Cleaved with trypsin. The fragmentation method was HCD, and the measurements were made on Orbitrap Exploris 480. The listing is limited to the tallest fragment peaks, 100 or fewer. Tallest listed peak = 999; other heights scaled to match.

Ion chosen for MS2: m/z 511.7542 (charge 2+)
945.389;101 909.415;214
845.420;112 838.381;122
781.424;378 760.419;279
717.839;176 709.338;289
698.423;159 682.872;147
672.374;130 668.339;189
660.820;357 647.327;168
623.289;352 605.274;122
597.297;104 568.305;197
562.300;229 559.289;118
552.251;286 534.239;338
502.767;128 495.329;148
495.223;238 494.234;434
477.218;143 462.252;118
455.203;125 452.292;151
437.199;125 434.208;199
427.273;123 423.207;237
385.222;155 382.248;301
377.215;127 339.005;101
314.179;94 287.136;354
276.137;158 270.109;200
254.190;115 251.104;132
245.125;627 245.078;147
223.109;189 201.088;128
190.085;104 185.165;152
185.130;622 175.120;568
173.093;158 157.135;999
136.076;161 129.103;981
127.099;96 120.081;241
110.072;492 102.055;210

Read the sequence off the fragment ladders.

The neutral mass calculated from the precursor m/z 511.7542 and charge 2+ is 1021.494 Da.

y series, C-terminal residue first, counted from water plus a proton (19.018):
y2 190.085: +171.067 = possibly G + N
y3 287.136: +97.051 = P
y4 434.208: +147.072 = F
y5 562.300: +128.092 = K
y6 709.338: +147.038 = M(+15.99)
y7 838.381: +129.043 = E
y8 909.415: +71.034 = A
Beyond the last y ion, up to the whole peptide (MH+): 113.09 = L/I

Partial sequence: LAEM[+15.9949]KFP<171.067>. Leu and Ile weigh the same, so both are written L.

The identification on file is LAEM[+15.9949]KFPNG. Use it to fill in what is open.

NG accounts for the 171.067 gap (calc. 171.064).
Its calculated mass is 1021.490 Da, and the precursor gives 1021.494.

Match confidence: 0.99
Identified fragments:
a2: 157.135
b2: 185.130
y3: 287.136
y6: 709.338
internal-EM[+15.9949]KF: 552.251
immonium F: 120.081
internal-M[+15.9949]KF: 423.207
y5: 562.300
y8: 909.415
immonium E: 102.055
y3-NH3: 270.109
y4: 434.208
b6-CH4SO: 672.374
y7: 838.381
y8-CH4SO: 845.420
y2: 190.085